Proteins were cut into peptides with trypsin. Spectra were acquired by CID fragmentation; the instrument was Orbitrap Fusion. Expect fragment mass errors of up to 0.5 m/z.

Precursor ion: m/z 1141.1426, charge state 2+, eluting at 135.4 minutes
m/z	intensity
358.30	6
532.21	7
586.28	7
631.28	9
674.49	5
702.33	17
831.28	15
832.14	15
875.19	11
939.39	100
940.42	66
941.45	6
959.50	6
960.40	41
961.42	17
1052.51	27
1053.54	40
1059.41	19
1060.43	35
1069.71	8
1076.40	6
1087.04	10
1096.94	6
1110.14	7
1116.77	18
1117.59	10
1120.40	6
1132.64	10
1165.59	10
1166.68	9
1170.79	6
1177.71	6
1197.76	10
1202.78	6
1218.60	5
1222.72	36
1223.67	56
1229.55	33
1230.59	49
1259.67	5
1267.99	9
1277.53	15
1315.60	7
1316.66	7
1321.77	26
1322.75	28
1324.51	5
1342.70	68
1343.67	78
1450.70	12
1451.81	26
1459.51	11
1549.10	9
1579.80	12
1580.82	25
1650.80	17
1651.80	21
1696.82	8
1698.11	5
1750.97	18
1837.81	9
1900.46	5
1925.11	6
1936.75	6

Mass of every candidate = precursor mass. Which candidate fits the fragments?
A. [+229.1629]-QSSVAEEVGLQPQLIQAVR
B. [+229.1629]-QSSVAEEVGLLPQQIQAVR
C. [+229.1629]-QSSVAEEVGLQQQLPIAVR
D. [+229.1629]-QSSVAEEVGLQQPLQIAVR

Answer: B
Ion matches (b and y): 19 for A, 21 for B, 18 for C and 19 for D.

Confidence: 99%
Ions assigned: b1 at 358.30, b3 at 532.21, y5 at 586.28, b4 at 631.28, b5 at 702.33, b6 at 831.28, y8 at 939.39, y8 13C at 940.42, b7 at 960.40, b7 13C at 961.42, y9 at 1052.51, b8 at 1059.41, y10 at 1165.59, y11 at 1222.72, b10 at 1229.55, y12 at 1321.77, b11-18 at 1324.51, b11 at 1342.70, y13 at 1450.70, y14 at 1579.80, y15 at 1650.80, y15 13C at 1651.80